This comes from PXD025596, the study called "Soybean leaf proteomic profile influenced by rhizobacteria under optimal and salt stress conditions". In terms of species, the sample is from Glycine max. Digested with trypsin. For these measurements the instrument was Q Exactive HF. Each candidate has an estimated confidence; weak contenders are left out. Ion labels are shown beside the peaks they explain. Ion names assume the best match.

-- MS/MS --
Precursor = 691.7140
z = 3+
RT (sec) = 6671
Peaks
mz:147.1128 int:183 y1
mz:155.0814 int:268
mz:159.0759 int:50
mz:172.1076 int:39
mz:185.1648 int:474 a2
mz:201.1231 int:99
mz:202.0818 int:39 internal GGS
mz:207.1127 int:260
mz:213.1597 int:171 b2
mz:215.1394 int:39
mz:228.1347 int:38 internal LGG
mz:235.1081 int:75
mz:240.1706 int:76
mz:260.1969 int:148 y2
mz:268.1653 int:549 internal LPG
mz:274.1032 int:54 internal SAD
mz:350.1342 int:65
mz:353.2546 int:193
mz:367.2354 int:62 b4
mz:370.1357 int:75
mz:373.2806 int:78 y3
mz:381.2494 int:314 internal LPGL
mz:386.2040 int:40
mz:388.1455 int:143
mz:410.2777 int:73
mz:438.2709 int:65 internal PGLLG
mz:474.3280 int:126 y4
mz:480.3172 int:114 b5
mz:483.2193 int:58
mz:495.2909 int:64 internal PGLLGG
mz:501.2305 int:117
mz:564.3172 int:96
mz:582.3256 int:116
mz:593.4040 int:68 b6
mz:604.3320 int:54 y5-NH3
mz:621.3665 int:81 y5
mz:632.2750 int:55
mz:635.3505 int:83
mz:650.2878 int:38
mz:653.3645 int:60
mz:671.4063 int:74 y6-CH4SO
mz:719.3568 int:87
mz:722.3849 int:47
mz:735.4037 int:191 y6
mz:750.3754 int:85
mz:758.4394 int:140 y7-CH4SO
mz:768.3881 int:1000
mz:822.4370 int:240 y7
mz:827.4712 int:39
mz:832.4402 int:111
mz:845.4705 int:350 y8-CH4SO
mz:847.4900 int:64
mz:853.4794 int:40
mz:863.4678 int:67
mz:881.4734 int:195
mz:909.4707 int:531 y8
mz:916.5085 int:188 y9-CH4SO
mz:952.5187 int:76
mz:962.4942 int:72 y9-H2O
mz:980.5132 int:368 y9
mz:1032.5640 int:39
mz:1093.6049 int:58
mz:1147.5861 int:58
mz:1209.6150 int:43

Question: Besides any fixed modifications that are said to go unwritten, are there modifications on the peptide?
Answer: Yes. To report: oxidation on M17.

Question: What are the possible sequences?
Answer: VLPGLLGGSADLASSNM[+15.9949]TLLK
Est. probability: 0.99

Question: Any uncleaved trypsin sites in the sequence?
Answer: No site was missed.

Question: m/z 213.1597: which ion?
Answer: The peak at m/z 213.1597 is the ion b2, which here means the first 2 residues (VL), charge 1+.